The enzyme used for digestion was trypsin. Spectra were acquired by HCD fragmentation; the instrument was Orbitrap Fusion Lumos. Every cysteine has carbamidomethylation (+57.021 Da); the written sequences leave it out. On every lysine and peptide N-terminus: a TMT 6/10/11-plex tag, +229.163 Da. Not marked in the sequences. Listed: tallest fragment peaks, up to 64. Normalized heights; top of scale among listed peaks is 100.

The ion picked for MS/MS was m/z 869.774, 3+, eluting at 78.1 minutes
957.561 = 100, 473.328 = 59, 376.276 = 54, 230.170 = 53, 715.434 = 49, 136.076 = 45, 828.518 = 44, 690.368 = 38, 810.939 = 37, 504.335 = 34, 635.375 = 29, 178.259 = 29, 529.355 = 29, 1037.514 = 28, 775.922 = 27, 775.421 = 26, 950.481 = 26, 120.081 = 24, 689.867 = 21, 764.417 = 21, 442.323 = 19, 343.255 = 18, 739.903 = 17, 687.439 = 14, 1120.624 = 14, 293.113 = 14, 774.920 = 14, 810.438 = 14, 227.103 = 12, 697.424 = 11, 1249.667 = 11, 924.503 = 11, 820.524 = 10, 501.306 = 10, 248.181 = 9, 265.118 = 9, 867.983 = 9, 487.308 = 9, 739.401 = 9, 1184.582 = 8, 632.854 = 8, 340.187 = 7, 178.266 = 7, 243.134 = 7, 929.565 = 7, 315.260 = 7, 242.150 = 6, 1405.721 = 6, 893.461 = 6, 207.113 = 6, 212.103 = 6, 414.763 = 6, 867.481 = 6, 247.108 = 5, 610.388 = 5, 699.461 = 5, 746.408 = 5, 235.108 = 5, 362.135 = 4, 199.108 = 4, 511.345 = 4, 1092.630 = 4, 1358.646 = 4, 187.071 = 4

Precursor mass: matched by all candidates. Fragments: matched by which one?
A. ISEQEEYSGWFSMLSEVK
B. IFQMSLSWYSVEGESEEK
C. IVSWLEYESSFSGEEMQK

Answer: C

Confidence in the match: 99%
Peak assignments: 120.081 is F immonium | 136.076 is Y immonium | 187.071 is internal GE | 207.113 is internal SF-CO | 230.170 is tag ion | 235.108 is internal SF | 243.134 is internal LE | 265.118 is internal EY-CO | 293.113 is internal EY | 315.260 is a1 | 343.255 is b1 | 376.276 is y1 | 442.323 is b2 | 487.308 is y2-NH3 | 504.335 is y2 | 511.345 is b3-H2O | 529.355 is b3 | 635.375 is y3 | 687.439 is a4 | 697.424 is b4-H2O | 715.434 is b4 | 746.408 is y4-H2O | 764.417 is y4 | 828.518 is b5 | 893.461 is y5 | 929.565 is a6 | 950.481 is y6 | 957.561 is b6 | 1037.514 is y7 | 1092.630 is a7 | 1120.624 is b7 | 1184.582 is y8 | 1249.667 is b8 | 1358.646 is y10 | 1405.721 is b10-H2O